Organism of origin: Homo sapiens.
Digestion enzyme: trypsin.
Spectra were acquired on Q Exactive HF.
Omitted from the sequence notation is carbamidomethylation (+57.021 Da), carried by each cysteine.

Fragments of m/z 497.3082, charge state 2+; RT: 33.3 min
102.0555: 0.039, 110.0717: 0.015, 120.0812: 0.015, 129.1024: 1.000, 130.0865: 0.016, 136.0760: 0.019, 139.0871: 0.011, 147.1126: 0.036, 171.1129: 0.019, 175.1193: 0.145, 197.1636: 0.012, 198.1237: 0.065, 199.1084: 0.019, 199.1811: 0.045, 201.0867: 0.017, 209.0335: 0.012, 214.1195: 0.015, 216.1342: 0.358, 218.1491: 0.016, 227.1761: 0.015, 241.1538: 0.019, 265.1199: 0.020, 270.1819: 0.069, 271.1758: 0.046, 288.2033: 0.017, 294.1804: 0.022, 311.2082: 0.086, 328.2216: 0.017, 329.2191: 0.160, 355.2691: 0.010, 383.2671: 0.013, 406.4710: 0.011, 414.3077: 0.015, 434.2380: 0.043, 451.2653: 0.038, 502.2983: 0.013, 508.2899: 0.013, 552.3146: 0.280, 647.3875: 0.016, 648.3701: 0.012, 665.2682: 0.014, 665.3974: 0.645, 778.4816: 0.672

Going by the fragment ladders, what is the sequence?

The precursor ion at m/z 497.3082 carries charge 2+, so its neutral mass is 992.602 Da.

Starting from water plus a proton (19.018), the y series reads from the C-terminus:
y1 175.1193: +156.1015 = R
y2 288.2033: +113.0840 = L/I
y3 451.2653: +163.0620 = Y
y4 552.3146: +101.0493 = T
y5 665.3974: +113.0828 = L/I
y6 778.4816: +113.0842 = L/I
From the last y ion to the whole peptide (MH+): 215.13 = a gap that may be K + S (this step gives no order)

We read the b series from the N-terminus, starting from a proton (1.007):
b2 216.1342: +215.1269 = a gap that may be K + S (this step gives no order)
b3 329.2191: +113.0849 = L/I

Reading, N- to C-terminus: <gap 215.1269>LLTYLR (unresolved stretches are given as masses). Each L may be isoleucine.

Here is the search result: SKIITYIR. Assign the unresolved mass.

215.1269 = SK (calculated 215.127)
Peptide mass: 992.602 Da (calculated).

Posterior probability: 0.99
Labelled peaks: y1 +R 175.1193 | y2 +I 288.2033 | y3 +Y 451.2653 | y4 +T 552.3146 | y5 +I 665.3974 | y6 +I 778.4816 | b2 +SK 216.1342 | b3 +I 329.2191 | y2-NH3 271.1758 | y3-NH3 434.2380 | y5-H2O 647.3875 | y5-NH3 648.3701 | b2-H2O 198.1237 | b2-NH3 199.1084 | b3-H2O 311.2082 | internal-II-CO 199.1811 | internal-II 227.1761 | internal-TY 265.1199 | internal-IIT 328.2216 | internal-KII 355.2691 | Imm-Y 136.0760